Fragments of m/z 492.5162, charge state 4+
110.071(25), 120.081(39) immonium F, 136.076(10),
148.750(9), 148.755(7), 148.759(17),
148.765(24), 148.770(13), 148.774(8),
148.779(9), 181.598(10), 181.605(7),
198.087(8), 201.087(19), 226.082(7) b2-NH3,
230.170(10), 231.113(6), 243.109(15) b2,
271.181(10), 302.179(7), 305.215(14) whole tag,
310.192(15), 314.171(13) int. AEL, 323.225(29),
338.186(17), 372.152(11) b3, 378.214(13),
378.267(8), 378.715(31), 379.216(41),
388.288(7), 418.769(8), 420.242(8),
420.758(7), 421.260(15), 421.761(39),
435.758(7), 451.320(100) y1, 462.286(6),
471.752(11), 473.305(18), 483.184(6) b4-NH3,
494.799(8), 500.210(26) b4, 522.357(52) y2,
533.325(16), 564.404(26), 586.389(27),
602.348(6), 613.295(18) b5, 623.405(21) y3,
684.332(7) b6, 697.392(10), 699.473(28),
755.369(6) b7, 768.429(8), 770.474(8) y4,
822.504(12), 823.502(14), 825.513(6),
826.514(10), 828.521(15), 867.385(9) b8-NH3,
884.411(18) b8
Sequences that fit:
1. NQEQLAAELAEFTAK[+304.2071] - 0.99
Modified residues: a TMTpro tag on K15
Precursor error: +1.3 ppm
Matched intensity: 36%
Protein match: Radixin (Rdx, P26043)
Position in protein: 413-427
Species: Mus musculus
Order not fixed by the main ion series: N1-Q2, L9-E11

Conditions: organism=Mus musculus. Sample conditions: multiplex: pooled TMTpro-16plex channels of mixed experimental conditions. Proteins were subjected to digestion with trypsin. Precursors were fragmented using HCD; instrument: Orbitrap Eclipse.